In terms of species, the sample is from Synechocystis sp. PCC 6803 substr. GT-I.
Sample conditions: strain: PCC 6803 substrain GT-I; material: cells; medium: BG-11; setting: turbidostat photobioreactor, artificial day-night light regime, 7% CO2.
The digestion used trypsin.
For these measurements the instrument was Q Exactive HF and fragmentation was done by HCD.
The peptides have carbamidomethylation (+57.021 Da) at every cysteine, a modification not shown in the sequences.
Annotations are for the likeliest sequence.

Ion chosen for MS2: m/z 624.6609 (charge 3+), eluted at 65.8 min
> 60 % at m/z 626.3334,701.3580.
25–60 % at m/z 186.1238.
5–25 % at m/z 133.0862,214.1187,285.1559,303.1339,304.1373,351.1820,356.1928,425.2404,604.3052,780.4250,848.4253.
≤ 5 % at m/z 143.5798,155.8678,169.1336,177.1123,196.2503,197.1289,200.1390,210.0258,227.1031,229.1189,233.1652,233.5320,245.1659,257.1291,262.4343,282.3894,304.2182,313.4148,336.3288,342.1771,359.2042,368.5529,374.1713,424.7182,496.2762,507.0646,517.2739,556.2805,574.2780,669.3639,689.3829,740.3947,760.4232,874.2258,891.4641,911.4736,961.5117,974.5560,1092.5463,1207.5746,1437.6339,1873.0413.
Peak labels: 701.3580 (y7); 186.1238 (a2); 351.1820 (y7++); 848.4253 (y8); 604.3052 (y6); 214.1187 (b2); 425.2404 (PVLD internal); 780.4250 (b8); 285.1559 (b3); 356.1928 (b4); 961.5117 (y9); 517.2739 (y5); 169.1336 (PV-CO internal); 556.2805 (PVLDM internal); 1207.5746 (y11); 1092.5463 (y10); 197.1289 (PV internal); 911.4736 (b9); 359.2042 (y3); 669.3639 (PVLDML internal); 342.1771 (y3-NH3); 424.7182 (y8++); 229.1189 (LD internal)
Peptide call: NVAAPVLDMLFPSGTPSR
Probability correct: 99%
Modifications: none
Chemical formula: C83H134N22O25S
Error: -0.1 ppm
Backbone bonds with an ion: 11 of 17
From protein: Cyanophycin synthetase (cphA, P73833)